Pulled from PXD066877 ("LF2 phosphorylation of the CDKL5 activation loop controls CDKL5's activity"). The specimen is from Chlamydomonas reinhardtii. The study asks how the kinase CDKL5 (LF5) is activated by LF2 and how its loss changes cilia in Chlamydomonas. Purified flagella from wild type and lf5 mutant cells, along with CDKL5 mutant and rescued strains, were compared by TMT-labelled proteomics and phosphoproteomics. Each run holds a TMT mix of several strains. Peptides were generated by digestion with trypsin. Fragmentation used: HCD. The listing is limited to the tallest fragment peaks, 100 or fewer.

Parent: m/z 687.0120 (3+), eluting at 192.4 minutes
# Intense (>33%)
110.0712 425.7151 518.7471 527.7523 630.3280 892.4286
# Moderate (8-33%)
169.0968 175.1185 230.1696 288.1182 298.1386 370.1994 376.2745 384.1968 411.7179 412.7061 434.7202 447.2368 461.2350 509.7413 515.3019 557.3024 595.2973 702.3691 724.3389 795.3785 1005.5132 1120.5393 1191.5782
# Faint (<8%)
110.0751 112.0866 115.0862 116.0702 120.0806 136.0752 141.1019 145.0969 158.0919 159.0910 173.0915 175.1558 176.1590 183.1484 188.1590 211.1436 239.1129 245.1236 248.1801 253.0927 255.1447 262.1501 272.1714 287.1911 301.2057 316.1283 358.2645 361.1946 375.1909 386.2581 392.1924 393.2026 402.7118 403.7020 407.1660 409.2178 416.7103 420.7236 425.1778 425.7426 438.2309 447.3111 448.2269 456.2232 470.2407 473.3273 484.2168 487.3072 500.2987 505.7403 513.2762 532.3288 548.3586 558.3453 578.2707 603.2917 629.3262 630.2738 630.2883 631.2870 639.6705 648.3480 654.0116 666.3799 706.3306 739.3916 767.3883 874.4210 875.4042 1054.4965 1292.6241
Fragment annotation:
y1 175.1185
y2 262.1501
y3 409.2178
y4 595.2973
y5 724.3389
y6 795.3785
y7 892.4286
y8 1005.5132
y9 1120.5393
y10 1191.5782
y11 1292.6241
b1 287.1911
b2 386.2581
b3 515.3019
b4 630.3280
b5 767.3883
b5(2+) 384.1968
b6(2+) 434.7202
b7(2+) 470.2407
b8 1054.4965
b8(2+) 527.7523
y1-17 158.0919
y2-17 245.1236
y3-17 392.1924
y4-17 578.2707
y5-18 706.3306
y7-18 874.4210
y7-17 875.4042
b5-18(2+) 375.1909
b6-18(2+) 425.7151
b7-18(2+) 461.2350
b8-18(2+) 518.7471
a2 358.2645
a3 487.3072
a5 739.3916
int(PA-28) 141.1019
int(TA-28) 145.0969
int(PA) 169.0968
int(TA) 173.0915
int(IP-28) 183.1484
int(IP) 211.1436
int(HT) 239.1129
int(DH) 253.0927
int(TAD) 288.1182
int(PAE) 298.1386
int(EW) 316.1283
int(DHTA) 425.1778
int(PAEW) 484.2168
int(PAEWF) 631.2870
imm(H) 110.0712
imm(R-17) 112.0866
imm(F) 120.0806
imm(W) 159.0910
cleaved tag 230.1696
Best hit: [+229.1629]-GVEDHTADIPAEWFSR
Confidence in the match: 90%
Close rivals: none
PTMs: a TMT 6/10/11-plex tag on the N-terminus
Elemental formula: C89[13C]4H136N23[15N]O29
Organism: Chlamydomonas reinhardtii
Precursor neutral mass: 2058.014 Da
Residues the ladder does not order: none